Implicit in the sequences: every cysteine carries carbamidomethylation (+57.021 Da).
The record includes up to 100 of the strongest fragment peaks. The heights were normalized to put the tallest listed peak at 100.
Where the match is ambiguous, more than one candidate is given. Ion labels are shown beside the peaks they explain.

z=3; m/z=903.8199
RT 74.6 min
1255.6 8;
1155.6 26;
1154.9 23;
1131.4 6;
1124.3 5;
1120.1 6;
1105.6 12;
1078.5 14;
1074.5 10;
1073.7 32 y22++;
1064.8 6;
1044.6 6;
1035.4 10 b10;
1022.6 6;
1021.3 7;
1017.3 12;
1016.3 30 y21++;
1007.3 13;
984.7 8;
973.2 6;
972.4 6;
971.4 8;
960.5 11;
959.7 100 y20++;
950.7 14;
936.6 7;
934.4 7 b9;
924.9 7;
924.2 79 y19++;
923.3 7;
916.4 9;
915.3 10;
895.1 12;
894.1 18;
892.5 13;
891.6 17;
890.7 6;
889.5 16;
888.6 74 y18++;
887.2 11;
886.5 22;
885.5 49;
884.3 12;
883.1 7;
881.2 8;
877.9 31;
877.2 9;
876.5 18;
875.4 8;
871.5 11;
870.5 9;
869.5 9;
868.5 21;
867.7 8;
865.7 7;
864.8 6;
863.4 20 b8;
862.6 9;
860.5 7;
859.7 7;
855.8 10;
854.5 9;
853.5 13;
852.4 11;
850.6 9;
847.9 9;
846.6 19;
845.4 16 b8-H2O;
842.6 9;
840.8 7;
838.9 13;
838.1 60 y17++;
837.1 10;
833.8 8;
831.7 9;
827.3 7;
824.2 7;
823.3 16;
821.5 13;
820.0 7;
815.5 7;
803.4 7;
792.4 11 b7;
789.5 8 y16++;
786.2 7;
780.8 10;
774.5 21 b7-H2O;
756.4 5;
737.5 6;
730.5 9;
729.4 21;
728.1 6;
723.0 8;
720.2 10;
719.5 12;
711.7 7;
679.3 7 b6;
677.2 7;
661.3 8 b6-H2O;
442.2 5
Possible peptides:
#1 SLSLYDIAATPGVAADVSHINSPALVK, probability 0.90
Modified residues: none
Formula: C121H197N31O39
Cleavages seen: 7 of 26
Termini: one end was not made by the enzyme
Stretches of unproven order: S1-Y5, G12-K27

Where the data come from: Proteolytic enzyme: trypsin. MS/MS fragmentation: CID. Fragment m/z values are accurate only to about 0.5.